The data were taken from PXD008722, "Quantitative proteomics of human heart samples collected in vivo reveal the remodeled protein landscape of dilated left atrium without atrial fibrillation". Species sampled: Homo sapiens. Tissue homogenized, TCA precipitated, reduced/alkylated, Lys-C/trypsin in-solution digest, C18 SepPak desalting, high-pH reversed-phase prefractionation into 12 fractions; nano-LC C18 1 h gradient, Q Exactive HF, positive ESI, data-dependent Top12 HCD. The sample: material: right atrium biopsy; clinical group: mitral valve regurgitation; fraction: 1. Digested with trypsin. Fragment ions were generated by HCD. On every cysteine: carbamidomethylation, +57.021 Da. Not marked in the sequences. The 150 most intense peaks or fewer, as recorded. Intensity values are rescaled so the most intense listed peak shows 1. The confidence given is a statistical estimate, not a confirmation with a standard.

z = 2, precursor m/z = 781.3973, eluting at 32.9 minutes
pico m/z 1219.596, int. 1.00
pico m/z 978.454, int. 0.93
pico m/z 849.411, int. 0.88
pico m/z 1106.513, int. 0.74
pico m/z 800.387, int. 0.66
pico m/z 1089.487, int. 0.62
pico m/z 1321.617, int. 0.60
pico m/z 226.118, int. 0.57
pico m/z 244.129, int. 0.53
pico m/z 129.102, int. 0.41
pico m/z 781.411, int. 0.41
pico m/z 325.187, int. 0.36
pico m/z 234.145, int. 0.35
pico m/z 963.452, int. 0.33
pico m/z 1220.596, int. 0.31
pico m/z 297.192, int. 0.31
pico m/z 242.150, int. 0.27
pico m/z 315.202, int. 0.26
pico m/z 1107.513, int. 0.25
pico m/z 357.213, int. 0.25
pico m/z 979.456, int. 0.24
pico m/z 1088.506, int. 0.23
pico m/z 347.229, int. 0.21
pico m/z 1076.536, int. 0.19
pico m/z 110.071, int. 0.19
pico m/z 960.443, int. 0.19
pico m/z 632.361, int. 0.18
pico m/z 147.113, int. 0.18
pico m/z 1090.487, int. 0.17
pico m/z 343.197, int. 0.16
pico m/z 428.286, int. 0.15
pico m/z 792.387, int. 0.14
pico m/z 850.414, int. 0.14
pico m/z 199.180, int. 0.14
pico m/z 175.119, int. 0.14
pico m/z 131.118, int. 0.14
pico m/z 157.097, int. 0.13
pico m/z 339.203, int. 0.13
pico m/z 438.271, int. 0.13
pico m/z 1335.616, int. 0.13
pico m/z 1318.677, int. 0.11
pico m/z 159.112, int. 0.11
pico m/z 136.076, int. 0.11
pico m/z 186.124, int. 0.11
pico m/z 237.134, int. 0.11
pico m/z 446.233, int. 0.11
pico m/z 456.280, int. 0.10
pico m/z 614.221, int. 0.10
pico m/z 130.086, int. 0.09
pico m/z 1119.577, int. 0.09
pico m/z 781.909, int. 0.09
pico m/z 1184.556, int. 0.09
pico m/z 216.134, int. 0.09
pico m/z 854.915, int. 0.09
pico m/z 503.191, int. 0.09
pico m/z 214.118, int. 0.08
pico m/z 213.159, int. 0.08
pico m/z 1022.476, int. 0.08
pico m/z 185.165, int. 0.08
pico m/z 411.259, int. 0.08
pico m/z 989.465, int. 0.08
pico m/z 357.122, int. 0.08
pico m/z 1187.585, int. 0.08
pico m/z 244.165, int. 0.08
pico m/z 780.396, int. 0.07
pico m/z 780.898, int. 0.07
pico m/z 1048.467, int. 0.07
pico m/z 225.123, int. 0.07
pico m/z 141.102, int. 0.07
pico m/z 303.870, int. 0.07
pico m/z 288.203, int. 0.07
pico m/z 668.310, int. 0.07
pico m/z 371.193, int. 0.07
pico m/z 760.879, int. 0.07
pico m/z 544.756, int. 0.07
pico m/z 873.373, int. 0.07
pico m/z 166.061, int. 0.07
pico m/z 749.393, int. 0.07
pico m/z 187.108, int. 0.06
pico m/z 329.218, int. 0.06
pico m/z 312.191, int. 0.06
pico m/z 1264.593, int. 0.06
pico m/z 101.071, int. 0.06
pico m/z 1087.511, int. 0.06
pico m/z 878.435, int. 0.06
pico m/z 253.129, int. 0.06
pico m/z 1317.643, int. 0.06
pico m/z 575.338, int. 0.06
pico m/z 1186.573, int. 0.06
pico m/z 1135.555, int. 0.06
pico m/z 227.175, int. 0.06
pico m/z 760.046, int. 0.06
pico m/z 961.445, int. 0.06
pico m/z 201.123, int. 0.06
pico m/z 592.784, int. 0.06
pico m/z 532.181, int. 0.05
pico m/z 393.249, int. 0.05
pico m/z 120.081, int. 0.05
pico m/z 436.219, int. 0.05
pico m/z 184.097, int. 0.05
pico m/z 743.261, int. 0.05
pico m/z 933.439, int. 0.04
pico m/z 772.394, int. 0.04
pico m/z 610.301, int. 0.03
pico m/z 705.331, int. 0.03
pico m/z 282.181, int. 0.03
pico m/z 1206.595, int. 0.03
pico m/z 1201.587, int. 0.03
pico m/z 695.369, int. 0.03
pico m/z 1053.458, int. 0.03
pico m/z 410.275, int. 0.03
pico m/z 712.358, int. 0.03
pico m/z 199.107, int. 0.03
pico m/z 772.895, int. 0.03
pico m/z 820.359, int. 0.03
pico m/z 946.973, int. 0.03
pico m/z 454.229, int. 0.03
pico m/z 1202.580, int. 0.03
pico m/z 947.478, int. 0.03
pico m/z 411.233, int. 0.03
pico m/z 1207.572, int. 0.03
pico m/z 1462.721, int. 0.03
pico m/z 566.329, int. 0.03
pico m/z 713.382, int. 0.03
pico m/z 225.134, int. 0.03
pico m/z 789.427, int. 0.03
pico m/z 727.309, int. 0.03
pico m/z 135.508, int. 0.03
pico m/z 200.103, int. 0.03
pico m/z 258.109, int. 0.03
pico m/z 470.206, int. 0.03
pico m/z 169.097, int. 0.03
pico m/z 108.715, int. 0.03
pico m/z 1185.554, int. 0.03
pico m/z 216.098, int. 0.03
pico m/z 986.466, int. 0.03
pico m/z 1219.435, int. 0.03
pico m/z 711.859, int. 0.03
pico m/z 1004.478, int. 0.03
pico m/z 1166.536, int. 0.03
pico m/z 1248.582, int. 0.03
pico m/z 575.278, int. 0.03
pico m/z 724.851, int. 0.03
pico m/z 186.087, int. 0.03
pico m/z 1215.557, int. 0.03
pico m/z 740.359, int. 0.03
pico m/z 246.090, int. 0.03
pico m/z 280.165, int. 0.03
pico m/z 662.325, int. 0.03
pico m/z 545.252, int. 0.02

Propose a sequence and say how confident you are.
VGSVLQEGCGK(+100.02)ISK
Match probability: 90%

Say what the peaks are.
101.071 (imm Q), 129.102 (a2), 130.086 (y1-NH3), 147.113 (y1), 157.097 (b2), 159.112 (SV-CO internal), 169.097 (SV-H2O internal), 185.165 (VL-CO internal), 187.108 (SV internal), 201.123 (IS internal), 213.159 (VL internal), 216.134 (a3), 226.118 (b3-H2O), 234.145 (y2), 242.150 (LQ internal), 244.129 (b3), 258.109 (QE internal), 315.202 (a4), 325.187 (b4-H2O), 329.218 (y3-H2O), 343.197 (b4), 347.229 (y3), 357.213 (GSVL internal), 371.193 (LQE internal), 428.286 (a5), 438.271 (b5-H2O), 456.280 (b5), 503.191 (GCGK(+100.02) internal), 544.756 (y9-H2O^2+), 545.252 (y9-H2O^2+ isotope), 566.329 (b6-H2O), 575.338 (y4), 610.301 (y10^2+), 632.361 (y5), 695.369 (b7-H2O), 713.382 (b7), 772.394 (precursor-H2O^2+), 772.895 (precursor-H2O^2+ isotope), 792.387 (y6), 849.411 (y7), 850.414 (y7 isotope), 960.443 (y8-H2O), 961.445 (y8-H2O isotope), 978.454 (y8), 979.456 (y8 isotope), 1088.506 (y9-H2O), 1089.487 (y9-NH3), 1090.487 (y9-NH3 isotope), 1106.513 (y9), 1107.513 (y9 isotope), 1201.587 (y10-H2O), 1202.580 (y10-H2O isotope), 1215.557 (b11), 1219.596 (y10), 1220.596 (y10 isotope), 1318.677 (y11), 1462.721 (y13)

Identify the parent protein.
Succinate dehydrogenase [ubiquinone] flavoprotein subunit, mitochondrial (SDHA, P31040), residues 528 to 541.

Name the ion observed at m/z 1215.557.
The peak at m/z 1215.557 belongs to b11, i.e. the first 11 residues (VGSVLQEGCGK), charge 1+.

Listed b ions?
b2, b3, b4, b5, b7 and b11.